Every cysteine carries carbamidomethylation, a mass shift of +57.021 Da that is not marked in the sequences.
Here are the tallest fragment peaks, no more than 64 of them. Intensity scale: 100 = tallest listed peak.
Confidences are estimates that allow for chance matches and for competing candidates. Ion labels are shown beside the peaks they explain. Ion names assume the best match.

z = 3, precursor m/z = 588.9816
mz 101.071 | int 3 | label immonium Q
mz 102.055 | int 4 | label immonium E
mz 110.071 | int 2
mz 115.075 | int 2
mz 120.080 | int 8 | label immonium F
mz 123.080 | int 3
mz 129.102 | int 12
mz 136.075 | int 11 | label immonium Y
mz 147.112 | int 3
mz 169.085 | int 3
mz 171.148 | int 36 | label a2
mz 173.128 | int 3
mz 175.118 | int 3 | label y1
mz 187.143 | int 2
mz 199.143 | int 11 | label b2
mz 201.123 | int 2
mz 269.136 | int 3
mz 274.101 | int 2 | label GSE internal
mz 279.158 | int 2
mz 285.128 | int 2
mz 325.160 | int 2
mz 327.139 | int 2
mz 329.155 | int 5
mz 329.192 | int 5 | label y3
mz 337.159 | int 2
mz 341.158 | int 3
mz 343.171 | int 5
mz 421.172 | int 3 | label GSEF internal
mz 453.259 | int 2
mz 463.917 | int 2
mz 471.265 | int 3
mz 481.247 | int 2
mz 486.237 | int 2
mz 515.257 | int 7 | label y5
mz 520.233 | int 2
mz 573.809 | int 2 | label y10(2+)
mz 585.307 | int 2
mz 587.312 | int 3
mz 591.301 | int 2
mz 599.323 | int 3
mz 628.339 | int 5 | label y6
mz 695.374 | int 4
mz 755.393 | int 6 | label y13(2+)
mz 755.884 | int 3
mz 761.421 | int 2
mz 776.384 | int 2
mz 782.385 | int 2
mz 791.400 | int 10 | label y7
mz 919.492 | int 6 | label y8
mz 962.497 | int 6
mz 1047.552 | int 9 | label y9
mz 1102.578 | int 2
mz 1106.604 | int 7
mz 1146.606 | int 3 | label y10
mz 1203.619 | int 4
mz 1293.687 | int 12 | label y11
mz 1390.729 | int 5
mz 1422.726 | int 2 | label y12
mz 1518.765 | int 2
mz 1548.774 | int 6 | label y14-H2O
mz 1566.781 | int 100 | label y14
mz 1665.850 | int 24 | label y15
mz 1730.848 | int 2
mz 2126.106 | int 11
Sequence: VVGSEFVQKYLGEGPR
Confidence: 0.99
Mods: none | Formula: C80H125N21O24 | Theoretical neutral mass: 1763.9206 Da | Mass error: +1.3 ppm | Intensity explained: 68% | Neutral mass: 1763.923 Da | Order not shown by the fragments: G12-E13, G14-P15

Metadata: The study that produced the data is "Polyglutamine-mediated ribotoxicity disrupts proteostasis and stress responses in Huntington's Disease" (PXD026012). The study's record names Homo sapiens and Mus musculus. Experimental condition: method: HCD, Orbitrap MS/MS peak list (MaxQuant). Peptides were generated by digestion with trypsin. Multiply charged fragments may be listed at their singly charged m/z, since the data were charge-deconvoluted.